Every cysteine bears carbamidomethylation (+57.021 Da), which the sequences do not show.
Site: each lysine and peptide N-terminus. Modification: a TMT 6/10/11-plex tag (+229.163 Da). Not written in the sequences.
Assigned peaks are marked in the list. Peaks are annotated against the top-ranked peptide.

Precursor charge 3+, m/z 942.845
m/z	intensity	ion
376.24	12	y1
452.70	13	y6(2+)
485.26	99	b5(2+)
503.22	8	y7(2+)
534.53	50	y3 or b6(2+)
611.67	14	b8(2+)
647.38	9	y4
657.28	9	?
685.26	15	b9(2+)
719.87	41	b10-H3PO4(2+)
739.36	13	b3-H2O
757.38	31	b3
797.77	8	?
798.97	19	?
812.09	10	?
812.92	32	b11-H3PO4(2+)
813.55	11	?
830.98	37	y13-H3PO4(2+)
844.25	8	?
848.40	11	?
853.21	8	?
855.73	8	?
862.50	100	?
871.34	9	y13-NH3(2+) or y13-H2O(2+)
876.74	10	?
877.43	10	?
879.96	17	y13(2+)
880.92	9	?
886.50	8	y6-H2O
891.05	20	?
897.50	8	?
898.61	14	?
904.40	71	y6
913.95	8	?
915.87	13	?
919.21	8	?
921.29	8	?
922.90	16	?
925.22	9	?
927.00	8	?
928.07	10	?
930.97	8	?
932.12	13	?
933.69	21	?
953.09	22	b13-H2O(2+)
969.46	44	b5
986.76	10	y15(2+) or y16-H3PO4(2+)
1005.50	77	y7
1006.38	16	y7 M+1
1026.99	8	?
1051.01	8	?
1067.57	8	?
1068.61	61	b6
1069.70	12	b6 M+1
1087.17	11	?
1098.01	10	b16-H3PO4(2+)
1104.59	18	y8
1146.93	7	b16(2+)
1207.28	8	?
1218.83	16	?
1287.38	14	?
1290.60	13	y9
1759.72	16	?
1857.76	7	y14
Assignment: GKIPDVPGFS(+79.97)WVTPCISAK
Estimated probability: 99%
Chemical formula: C119[13C]12H208N26[15N]3O35PS; Calculated mass: 2825.5160 Da; Explained intensity: 62%; Bond coverage: 12 of 18; Source protein: Arginase-1 (ARG1, P05089); Position in protein: 154-172; Protein's organism: Homo sapiens

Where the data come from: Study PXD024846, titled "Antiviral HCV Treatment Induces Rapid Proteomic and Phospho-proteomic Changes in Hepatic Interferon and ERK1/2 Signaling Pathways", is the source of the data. The sample analysed here came from Homo sapiens. Source instrument: Orbitrap Fusion. MS2 resolution: low (0.5 m/z tolerance).